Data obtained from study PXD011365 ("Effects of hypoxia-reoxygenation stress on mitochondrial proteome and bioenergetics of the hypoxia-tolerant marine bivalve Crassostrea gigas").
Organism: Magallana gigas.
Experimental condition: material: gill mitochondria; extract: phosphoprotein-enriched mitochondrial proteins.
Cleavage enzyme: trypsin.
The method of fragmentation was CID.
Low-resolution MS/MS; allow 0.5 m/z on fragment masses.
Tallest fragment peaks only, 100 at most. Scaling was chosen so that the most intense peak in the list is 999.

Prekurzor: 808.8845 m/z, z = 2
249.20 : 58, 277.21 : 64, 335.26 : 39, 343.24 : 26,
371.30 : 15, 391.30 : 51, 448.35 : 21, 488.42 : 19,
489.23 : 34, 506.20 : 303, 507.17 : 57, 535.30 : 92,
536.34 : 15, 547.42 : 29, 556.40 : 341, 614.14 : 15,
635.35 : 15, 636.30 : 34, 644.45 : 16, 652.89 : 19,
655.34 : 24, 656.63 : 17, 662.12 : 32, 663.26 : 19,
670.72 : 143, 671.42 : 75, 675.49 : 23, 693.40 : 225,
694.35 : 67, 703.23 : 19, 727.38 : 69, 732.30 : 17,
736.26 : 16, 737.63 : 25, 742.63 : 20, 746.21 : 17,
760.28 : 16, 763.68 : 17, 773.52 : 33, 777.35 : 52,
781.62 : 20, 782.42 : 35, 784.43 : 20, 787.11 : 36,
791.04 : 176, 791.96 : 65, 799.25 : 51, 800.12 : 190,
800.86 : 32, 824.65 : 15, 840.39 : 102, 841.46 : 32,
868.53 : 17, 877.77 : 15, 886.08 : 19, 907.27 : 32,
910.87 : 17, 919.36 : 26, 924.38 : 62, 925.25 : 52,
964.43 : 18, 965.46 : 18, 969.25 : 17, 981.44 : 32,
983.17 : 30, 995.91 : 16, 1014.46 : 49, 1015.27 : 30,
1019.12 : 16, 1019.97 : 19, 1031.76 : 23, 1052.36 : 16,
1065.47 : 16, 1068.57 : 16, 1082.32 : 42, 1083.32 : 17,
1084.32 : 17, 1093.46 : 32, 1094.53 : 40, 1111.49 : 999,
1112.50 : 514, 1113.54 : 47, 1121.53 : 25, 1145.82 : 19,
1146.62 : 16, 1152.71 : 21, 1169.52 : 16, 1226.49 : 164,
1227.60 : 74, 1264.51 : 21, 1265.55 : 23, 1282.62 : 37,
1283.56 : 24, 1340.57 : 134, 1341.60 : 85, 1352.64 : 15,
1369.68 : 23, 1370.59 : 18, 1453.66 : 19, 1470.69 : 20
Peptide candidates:
1. YLNDPC[+71.0371]FGTSLSTK - high, 90%
Theoretical neutral mass: 1615.7552 Da
Share of listed intensity explained: 75%
Neutral mass: 1615.754 Da
Order taken from the database: none
Ion assignments: y10 = 1111.49 | y10+i = 1112.50 | y10^2 = 556.40 | b4 = 506.20 | y7 = 693.40 | p-H2O^2 = 800.12 | y11 = 1226.49 | y12^2 = 670.72 | y12 = 1340.57 | y8 = 840.39 | y5 = 535.30 | y12+i = 1341.60 | y11+i = 1227.60 | y13^2 = 727.38 | y7+i = 694.35 | b2 = 277.21 | b7 = 924.38 | a2 = 249.20 | b4+i = 507.17 | b6 = 777.35 | b3 = 391.30 | y9 = 1014.46 | b9 = 1082.32 | y10-NH3 = 1094.53 | y3 = 335.26 | b11 = 1282.62 | y6 = 636.30 | b4-NH3 = 489.23 | y8+i = 841.46 | b8 = 981.44 | b7-NH3 = 907.27 | y10-H2O = 1093.46 | y9+i = 1015.27 | b11+i = 1283.56 | b12 = 1369.68 | b11-NH3 = 1265.55 | y4 = 448.35 | b11-H2O = 1264.51 | b13 = 1470.69 | b12+i = 1370.59 | b9+i = 1083.32 | b10 = 1169.52 | y5+i = 536.34